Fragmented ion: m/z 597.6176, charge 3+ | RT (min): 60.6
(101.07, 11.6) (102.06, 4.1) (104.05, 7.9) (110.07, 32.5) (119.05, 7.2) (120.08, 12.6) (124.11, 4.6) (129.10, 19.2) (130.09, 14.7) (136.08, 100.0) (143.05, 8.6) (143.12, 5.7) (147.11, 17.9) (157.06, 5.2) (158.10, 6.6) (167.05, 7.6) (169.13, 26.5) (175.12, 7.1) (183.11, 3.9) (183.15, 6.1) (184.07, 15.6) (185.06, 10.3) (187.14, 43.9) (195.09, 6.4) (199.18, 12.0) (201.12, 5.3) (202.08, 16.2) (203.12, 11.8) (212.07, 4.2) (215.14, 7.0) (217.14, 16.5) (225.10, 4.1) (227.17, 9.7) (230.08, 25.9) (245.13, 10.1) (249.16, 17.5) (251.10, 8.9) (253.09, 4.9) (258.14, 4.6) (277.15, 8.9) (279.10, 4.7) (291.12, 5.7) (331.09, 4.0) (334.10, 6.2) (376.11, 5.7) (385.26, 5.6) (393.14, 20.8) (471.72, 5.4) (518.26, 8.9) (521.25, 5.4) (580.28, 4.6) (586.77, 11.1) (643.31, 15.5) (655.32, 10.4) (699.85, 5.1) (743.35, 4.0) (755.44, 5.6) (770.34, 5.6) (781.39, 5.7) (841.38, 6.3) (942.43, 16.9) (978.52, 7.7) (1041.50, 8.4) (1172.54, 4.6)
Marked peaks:
136.08  imm Y
110.07  imm H
230.08  b_2
393.14  b_3
129.10  y_1-H2O
147.11  y_1
249.16  internal YI-CO
942.43  y_9
217.14  internal LM-CO
202.08  a_2
643.31  y_12²⁺
130.09  y_1-NH3
199.18  internal IL-CO
586.77  y_11²⁺
655.32  y_6
245.13  internal LM
227.17  internal IL
277.15  internal YI
251.10  internal DY-CO
518.26  y_5
1041.50  y_10
104.05  imm M
195.09  internal HG
841.38  y_8
781.39  y_14²⁺
376.11  b_3-NH3
770.34  y_7
471.72  y_9²⁺
521.25  y_10²⁺
201.12  internal VT
699.85  y_13²⁺
253.09  internal DH
279.10  internal DY
258.14  y_2-H2O
1172.54  y_11
212.07  b_2-H2O
225.10  internal DH-CO
102.06  imm E
183.11  internal VT-H2O
Match: NDYILMVTADHGNAEK
Chance of being right: 99%
Other candidates: none
Elemental formula: C76H119N21O27S
Calculated mass: 1789.8305 Da
Error: +0.3 ppm
Explained intensity: 67%
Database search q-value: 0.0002
Order not shown by the fragments: N1-D2, G12-E15

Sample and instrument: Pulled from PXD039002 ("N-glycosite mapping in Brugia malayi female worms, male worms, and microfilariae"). organism=Brugia malayi. Worm lysis in SDS/DTT, FASP trypsin digestion, optional Fbs1-GYR N-glycopeptide enrichment, PNGase F deglycosylation in 18O water; nanoLC C18 (Aurora 25 cm) 180 min gradient, Q Exactive, top-10 stepped-energy HCD, technical triplicates. Proteolysis was carried out with trypsin. Fragment spectra were generated by HCD and measured on Q Exactive.